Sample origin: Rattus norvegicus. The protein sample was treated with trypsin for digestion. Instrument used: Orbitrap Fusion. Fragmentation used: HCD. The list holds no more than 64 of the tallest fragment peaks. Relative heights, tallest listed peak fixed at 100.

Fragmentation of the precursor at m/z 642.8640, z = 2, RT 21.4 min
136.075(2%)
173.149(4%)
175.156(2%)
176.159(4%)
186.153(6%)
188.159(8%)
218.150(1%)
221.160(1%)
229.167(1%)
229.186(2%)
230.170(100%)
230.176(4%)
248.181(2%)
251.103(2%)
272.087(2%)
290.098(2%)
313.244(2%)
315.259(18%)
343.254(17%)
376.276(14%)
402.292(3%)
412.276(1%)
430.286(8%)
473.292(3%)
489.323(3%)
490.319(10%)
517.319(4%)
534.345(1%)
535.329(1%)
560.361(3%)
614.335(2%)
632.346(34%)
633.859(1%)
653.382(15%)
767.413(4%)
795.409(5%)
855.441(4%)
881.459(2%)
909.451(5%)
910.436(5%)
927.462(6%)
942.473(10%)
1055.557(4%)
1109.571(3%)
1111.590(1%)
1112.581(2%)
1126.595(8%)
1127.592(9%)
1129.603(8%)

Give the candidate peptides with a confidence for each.
(tmt)-LSSDYNK(tmt)
ID confidence: confident, 99%

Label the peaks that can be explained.
y1+ 376.276
y2+ 490.319
y3+ 653.382
y5+ 855.441
y6+ 942.473
b1+ 343.254
b2+ 430.286
b3+ 517.319
b4+ 632.346
b5+ 795.409
b6+ 909.451
y2-NH3+ 473.292
b2-H2O+ 412.276
b4-H2O+ 614.335
a1+ 315.259
a2+ 402.292
a3+ 489.323
a5+ 767.413
a6+ 881.459
prec-H2O++ 633.859
int SSD-H2O 272.087
int SSD 290.098
Y immonium 136.075
whole tag 230.170

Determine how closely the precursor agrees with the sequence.
The theoretical value, m/z 642.8636, yields a relative error of +0.6 ppm.

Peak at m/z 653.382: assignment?
m/z 653.382 represents y3+, namely the last 3 residues (YNK), charge 1+.

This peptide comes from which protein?
Kinesin heavy chain isoform 5C (Kif5c, P56536), residues 748 to 754.

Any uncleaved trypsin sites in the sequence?
No.